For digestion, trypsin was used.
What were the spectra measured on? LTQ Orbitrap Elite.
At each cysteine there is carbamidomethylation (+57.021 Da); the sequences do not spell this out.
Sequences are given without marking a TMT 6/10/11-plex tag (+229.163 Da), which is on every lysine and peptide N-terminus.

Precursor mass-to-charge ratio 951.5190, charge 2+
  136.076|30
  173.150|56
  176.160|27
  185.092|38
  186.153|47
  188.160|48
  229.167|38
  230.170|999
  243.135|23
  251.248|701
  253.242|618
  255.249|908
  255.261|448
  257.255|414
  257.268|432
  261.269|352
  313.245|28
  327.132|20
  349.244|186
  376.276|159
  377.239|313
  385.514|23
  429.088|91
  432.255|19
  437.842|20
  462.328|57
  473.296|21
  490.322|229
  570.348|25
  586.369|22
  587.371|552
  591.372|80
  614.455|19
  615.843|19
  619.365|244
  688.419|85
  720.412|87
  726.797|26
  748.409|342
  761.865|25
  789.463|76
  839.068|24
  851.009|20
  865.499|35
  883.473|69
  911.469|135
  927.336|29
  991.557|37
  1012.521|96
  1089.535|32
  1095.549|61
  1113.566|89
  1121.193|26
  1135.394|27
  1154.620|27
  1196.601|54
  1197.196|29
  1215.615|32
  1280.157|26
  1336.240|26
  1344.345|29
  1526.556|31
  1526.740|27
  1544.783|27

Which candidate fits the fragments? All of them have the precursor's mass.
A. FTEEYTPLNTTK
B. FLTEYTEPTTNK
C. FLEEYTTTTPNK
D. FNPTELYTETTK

Option C. Matched fragment ions of the b and y series: 3 for A, 9 for B, 14 for C and 3 for D.

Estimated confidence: very high
Interpreted peaks: [(376.276, "y1"), (587.371, "y3"), (688.419, "y4"), (789.463, "y5"), (991.557, "y7"), (1154.620, "y8"), (377.239, "b1"), (490.322, "b2"), (619.365, "b3"), (748.409, "b4"), (911.469, "b5"), (1012.521, "b6"), (1113.566, "b7"), (1526.740, "b11"), (473.296, "y2-NH3"), (570.348, "y3-NH3"), (1095.549, "b7-H2O"), (1196.601, "b8-H2O"), (349.244, "a1"), (462.328, "a2"), (591.372, "a3"), (720.412, "a4"), (883.473, "a5"), (136.076, "imm(Y)"), (230.170, "intact tag")]